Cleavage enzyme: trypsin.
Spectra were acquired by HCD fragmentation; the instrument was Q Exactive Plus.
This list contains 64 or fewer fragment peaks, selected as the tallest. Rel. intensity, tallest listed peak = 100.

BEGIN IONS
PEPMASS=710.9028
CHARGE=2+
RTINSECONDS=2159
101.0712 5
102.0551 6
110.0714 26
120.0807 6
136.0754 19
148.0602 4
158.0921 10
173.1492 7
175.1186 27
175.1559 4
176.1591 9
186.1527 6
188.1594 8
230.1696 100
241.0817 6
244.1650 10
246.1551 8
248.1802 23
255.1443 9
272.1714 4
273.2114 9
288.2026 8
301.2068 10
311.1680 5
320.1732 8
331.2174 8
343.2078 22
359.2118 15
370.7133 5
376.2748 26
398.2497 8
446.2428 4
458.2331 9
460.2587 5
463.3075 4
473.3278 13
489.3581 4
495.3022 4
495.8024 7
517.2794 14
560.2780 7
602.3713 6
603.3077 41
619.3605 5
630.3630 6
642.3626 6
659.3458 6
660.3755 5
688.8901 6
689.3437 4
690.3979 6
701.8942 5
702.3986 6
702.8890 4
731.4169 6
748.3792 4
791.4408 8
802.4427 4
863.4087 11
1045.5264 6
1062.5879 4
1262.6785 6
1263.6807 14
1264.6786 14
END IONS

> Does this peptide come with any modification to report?
Affirmative: a TMT 6/10/11-plex tag on the N-terminus and a TMT 6/10/11-plex tag on K9.

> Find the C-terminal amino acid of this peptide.
K, lysine.

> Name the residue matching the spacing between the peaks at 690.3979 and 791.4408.
Subtraction gives 101.0429, which matches the residue mass of threonine (T) (101.0477).

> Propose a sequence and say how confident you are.
1. [+229.1629]-ETGITANEK[+229.1629] | 99%

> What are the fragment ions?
{"102.06": "imm(E)", "230.17": "cleaved tag", "331.22": "a1", "359.21": "b1", "376.27": "y1", "460.26": "b2", "517.28": "b3", "602.37": "a4", "619.36": "y3", "630.36": "b4", "690.40": "y4", "701.89": "precursor-H2O²⁺", "702.40": "precursor-NH3²⁺", "731.42": "b5", "791.44": "y5", "802.44": "b6", "1045.53": "b8", "1062.59": "y8"}

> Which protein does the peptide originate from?
N(6)-adenosine-methyltransferase non-catalytic subunit METTL14 (Mettl14, Q3UIK4), residues 201 to 209.